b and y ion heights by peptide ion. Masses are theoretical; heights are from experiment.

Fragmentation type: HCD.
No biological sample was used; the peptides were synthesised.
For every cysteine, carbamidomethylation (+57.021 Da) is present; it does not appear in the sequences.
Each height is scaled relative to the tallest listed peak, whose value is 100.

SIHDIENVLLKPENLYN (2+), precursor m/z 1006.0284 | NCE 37
<mz>296.124</mz><i>11</i> y2+
<mz>338.182</mz><i>47</i> b3+
<mz>453.209</mz><i>100</i> b4+
<mz>566.293</mz><i>24</i> b5+
<mz>695.336</mz><i>13</i> b6+
<mz>749.346</mz><i>13</i> y6+
<mz>809.379</mz><i>28</i> b7+
<mz>877.441</mz><i>15</i> y7+
<mz>908.447</mz><i>43</i> b8+
<mz>1021.531</mz><i>16</i> b9+
<mz>1134.615</mz><i>9</i> b10+

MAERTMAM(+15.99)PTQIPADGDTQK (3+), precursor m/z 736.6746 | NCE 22
<mz>147.113</mz><i>1</i> y1+
<mz>203.085</mz><i>1</i> b2+
<mz>376.219</mz><i>1</i> y3+
<mz>396.181</mz><i>1</i> b7++
<mz>416.196</mz><i>35</i> y8++
<mz>469.698</mz><i>8</i> b8++
<mz>472.738</mz><i>5</i> y9++
<mz>488.229</mz><i>1</i> b4+
<mz>518.225</mz><i>1</i> b9++
<mz>536.767</mz><i>1</i> y10++
<mz>548.267</mz><i>3</i> y5+
<mz>568.748</mz><i>11</i> b10++
<mz>587.291</mz><i>1</i> y11++
<mz>589.276</mz><i>1</i> b5+
<mz>632.778</mz><i>27</i> b11++
<mz>635.817</mz><i>17</i> y12++
<mz>663.294</mz><i>2</i> y6+
<mz>689.320</mz><i>47</i> b12++
<mz>709.335</mz><i>3</i> y13++
<mz>720.317</mz><i>2</i> b6+
<mz>734.332</mz><i>2</i> y7+
<mz>737.846</mz><i>1</i> b13++
<mz>791.354</mz><i>6</i> b7+
<mz>831.384</mz><i>100</i> y8+
<mz>938.389</mz><i>26</i> b8+
<mz>938.948</mz><i>1</i> y17++
<mz>944.468</mz><i>10</i> y9+
<mz>1003.470</mz><i>1</i> y18++
<mz>1038.988</mz><i>1</i> y19++
<mz>1072.527</mz><i>8</i> y10+
<mz>1136.490</mz><i>3</i> b10+
<mz>1173.575</mz><i>1</i> y11+
<mz>1264.548</mz><i>6</i> b11+
<mz>1270.627</mz><i>5</i> y12+
<mz>1377.632</mz><i>9</i> b12+

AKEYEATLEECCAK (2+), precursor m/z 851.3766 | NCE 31
<mz>147.113</mz><i>11</i> y1+
<mz>200.139</mz><i>83</i> b2+
<mz>218.150</mz><i>10</i> y2+
<mz>329.182</mz><i>66</i> b3+
<mz>378.181</mz><i>26</i> y3+
<mz>492.245</mz><i>19</i> b4+
<mz>538.211</mz><i>45</i> y4+
<mz>621.288</mz><i>23</i> b5+
<mz>667.254</mz><i>43</i> y5+
<mz>692.325</mz><i>17</i> b6+
<mz>793.373</mz><i>8</i> b7+
<mz>796.296</mz><i>59</i> y6+
<mz>815.858</mz><i>25</i> y13++
<mz>906.457</mz><i>9</i> b8+
<mz>909.380</mz><i>47</i> y7+
<mz>1010.428</mz><i>73</i> y8+
<mz>1035.499</mz><i>11</i> b9+
<mz>1081.465</mz><i>100</i> y9+
<mz>1164.542</mz><i>6</i> b10+
<mz>1210.508</mz><i>60</i> y10+
<mz>1373.571</mz><i>70</i> y11+
<mz>1484.603</mz><i>15</i> b12+
<mz>1502.614</mz><i>56</i> y12+

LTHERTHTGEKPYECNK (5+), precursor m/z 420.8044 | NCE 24
<mz>215.139</mz><i>24</i> b2+
<mz>292.488</mz><i>18</i> b7+++
<mz>405.676</mz><i>92</i> y6++
<mz>409.189</mz><i>45</i> y10+++
<mz>562.756</mz><i>100</i> y9++
<mz>583.606</mz><i>82</i> y14+++
<mz>613.280</mz><i>46</i> y10++
<mz>810.345</mz><i>42</i> y6+

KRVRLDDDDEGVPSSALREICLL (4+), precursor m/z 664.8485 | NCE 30
<mz>132.102</mz><i>54</i> y1+
<mz>245.186</mz><i>25</i> y2+
<mz>384.746</mz><i>8</i> b6++
<mz>405.217</mz><i>6</i> y3+
<mz>442.259</mz><i>12</i> b7++
<mz>499.773</mz><i>19</i> b8++
<mz>557.276</mz><i>27</i> b15+++
<mz>557.286</mz><i>27</i> b9++
<mz>621.807</mz><i>7</i> b10++
<mz>629.845</mz><i>10</i> y11++
<mz>647.343</mz><i>4</i> y5+
<mz>650.318</mz><i>52</i> b11++
<mz>699.852</mz><i>100</i> b12++
<mz>713.698</mz><i>24</i> b19+++
<mz>751.393</mz><i>59</i> b20+++
<mz>803.444</mz><i>7</i> y6+
<mz>804.736</mz><i>83</i> b21+++
<mz>842.431</mz><i>69</i> b22+++
<mz>916.528</mz><i>8</i> y7+
<mz>1161.630</mz><i>6</i> y10+